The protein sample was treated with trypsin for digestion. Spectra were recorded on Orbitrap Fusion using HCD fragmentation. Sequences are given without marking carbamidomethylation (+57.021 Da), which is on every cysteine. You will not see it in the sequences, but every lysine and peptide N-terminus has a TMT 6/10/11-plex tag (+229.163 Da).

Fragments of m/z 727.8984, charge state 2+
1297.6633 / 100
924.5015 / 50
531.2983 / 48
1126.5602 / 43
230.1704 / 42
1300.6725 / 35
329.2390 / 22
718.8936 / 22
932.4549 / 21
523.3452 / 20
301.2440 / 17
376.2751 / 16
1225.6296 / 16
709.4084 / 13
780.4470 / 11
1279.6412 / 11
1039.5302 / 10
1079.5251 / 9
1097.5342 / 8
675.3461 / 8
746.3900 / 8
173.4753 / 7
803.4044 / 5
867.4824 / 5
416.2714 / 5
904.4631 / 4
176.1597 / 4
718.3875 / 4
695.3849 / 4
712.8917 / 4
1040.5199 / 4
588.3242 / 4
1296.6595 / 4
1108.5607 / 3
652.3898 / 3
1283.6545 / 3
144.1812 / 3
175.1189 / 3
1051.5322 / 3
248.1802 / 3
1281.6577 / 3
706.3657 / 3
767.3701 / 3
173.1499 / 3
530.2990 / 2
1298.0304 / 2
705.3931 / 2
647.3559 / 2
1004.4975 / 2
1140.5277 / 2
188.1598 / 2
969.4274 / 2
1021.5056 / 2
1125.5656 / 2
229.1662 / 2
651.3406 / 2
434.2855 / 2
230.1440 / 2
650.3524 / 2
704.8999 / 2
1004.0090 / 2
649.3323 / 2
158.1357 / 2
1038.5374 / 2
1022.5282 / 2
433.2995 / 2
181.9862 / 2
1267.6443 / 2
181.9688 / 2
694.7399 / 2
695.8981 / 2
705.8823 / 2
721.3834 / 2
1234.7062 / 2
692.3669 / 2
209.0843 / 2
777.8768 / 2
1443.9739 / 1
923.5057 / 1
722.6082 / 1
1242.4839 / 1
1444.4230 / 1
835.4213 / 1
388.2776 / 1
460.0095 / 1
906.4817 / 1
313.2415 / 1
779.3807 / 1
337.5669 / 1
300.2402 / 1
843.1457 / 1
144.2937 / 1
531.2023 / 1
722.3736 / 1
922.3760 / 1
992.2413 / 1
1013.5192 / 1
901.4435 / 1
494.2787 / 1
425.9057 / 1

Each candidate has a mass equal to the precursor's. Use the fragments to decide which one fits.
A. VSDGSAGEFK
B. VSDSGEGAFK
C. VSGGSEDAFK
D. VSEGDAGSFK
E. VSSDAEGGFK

The answer is A.

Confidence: 0.99
Annotated peaks:
* 924.5015 = y7
* 531.2983 = b3
* 1126.5602 = y9
* 230.1704 = cleaved tag
* 329.2390 = b1
* 718.8936 = p-H2O^2
* 932.4549 = b8
* 523.3452 = y2
* 301.2440 = a1
* 376.2751 = y1
* 709.4084 = y4
* 780.4470 = y5
* 1039.5302 = y8
* 1079.5251 = b9
* 675.3461 = b5
* 746.3900 = b6
* 803.4044 = b7
* 867.4824 = y6
* 416.2714 = b2
* 904.4631 = a8
* 588.3242 = b4
* 652.3898 = y3
* 1051.5322 = a9
* 647.3559 = a5
* 388.2776 = a2
* 906.4817 = y7-H2O